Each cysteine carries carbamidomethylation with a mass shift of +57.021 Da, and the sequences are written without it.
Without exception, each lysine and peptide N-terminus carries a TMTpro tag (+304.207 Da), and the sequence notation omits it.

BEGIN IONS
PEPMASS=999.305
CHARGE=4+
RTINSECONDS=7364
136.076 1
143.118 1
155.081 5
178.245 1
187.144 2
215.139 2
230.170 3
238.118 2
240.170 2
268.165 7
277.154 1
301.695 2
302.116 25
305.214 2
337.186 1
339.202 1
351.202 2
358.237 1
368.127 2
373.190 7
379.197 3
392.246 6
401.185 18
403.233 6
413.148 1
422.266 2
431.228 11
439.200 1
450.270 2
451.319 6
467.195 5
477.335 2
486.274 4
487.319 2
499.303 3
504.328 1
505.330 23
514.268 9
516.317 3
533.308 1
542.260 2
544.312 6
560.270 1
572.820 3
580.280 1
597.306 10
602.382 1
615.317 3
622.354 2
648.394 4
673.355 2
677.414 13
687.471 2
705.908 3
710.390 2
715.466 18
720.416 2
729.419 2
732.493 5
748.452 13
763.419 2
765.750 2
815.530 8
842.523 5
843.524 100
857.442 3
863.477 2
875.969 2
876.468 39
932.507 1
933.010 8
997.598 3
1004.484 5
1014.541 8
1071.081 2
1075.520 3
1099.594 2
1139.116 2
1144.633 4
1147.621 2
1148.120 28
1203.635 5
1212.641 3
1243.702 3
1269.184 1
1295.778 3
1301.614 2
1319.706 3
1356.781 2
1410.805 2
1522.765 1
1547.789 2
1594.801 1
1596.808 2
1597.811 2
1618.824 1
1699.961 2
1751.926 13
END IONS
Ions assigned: 136.076 imm. Y, 155.081 internal PG, 187.144 internal IT-CO, 215.139 internal IT, 268.165 internal PGI, 277.154 internal IY, 302.116 internal PGM(ox), 305.214 cleaved tag, 339.202 internal PLQ, 392.246 b1, 401.185 internal PGM(ox)V, 431.228 internal PGIY, 451.319 y1, 477.335 a2, 487.319 b2-H2O, 505.330 b2, 514.268 internal PGM(ox)VI, 544.312 internal PGIYI, 602.382 b3, 615.317 internal PGM(ox)VIT, 648.394 y6 2+, 677.414 y3, 687.471 a4, 705.908 y7 2+, 715.466 b4, 748.452 y4, 763.419 y8 2+, 765.750 y15 3+, 815.530 a5, 843.524 b5, 863.477 y5, 876.468 y10 2+, 933.010 y11 2+, 997.598 b7, 1004.484 internal PEDDKD, 1014.541 y12 2+, 1071.081 y13 2+, 1099.594 y14 2+, 1139.116 y15-H2O 2+, 1144.633 b8, 1148.120 y15 2+, 1203.635 y16-H2O 2+, 1212.641 y16 2+, 1243.702 b9, 1269.184 y17 2+, 1295.778 y6, 1319.706 y18 2+, 1356.781 b10, 1410.805 y7, 1699.961 b13, 1751.926 y10
Putative IDs:
  SLPLQPGM(ox)VITIEPGIYIPEDDKDAPEK (almost certain, 99%)
Mods: oxidation on M8
Intensity explained: 79%
Bond coverage: 24 of 27
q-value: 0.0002
Protein match: Xaa-Pro aminopeptidase 3 (XPNPEP3, Q9NQH7)
Position in protein: 439-466
Species: Homo sapiens

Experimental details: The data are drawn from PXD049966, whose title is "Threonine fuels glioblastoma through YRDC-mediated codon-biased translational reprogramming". Sample from Homo sapiens. Proteolysis: trypsin. Acquisition details: instrument Orbitrap Fusion Lumos, fragmentation HCD.